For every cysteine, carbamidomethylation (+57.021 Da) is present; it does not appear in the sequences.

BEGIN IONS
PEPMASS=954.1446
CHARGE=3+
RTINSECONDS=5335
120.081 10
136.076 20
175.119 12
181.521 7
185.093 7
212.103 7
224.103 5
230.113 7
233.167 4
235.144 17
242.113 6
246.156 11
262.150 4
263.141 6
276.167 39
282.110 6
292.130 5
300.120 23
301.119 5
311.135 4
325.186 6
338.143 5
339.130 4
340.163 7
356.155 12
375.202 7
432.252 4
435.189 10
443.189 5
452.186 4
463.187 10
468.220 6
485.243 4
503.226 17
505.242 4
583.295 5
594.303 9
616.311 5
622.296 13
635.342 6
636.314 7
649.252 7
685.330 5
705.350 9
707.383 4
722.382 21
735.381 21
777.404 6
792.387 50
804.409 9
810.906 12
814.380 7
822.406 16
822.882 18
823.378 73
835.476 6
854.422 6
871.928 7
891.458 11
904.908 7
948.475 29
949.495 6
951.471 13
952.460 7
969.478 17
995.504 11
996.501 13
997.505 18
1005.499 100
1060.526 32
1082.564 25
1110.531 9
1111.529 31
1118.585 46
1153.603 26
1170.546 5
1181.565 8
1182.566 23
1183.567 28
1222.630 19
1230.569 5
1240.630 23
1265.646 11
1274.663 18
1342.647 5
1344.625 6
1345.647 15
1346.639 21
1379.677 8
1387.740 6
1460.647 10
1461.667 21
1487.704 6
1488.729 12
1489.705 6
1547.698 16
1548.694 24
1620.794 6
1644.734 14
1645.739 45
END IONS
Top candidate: VAANEHISFIASPGSNFLGGVSSLNDTR - near certain, 99%
Calculated mass: 2859.4151 Da | Mass error: -1.1 ppm | Share of listed intensity explained: 46% | From protein: acid phosphatase (GAP50, A0A125YT84) | Position in protein: 77-104
Explained peaks:
1005.499  y10
792.387  y7
1118.585  y11
276.167  y2
948.475  y9
1153.603  b11
1082.564  b10
1240.630  b12
735.381  b7
1222.630  b12-H2O
969.478  b9
503.226  PGSNF internal
822.406  b8
1345.647  y26++
951.471  b9-H2O
622.296  b6
356.155  PGSN internal
175.119  y1
810.906  y16++
1265.646  y12
891.458  y8
120.081  imm. F
594.303  a6
705.350  y6
804.409  b8-H2O
1379.677  y13
871.928  b17++
952.460  b9-NH3
185.093  SP internal
375.202  NFL internal
854.422  y17++
242.113  SPG internal
1620.794  y16
616.311  PGSNFL internal
224.103  SPG-H2O internal
485.243  b5
707.383  a7
452.186  ANEH internal
505.242  y4

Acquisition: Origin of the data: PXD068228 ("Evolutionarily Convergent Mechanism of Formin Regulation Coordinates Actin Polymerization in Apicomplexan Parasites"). The sample under study is from Toxoplasma gondii ME49. The sample: strain: ME49; extract: in-gel tryptic digest. Digestion of the proteins employed trypsin. Run on Orbitrap Eclipse.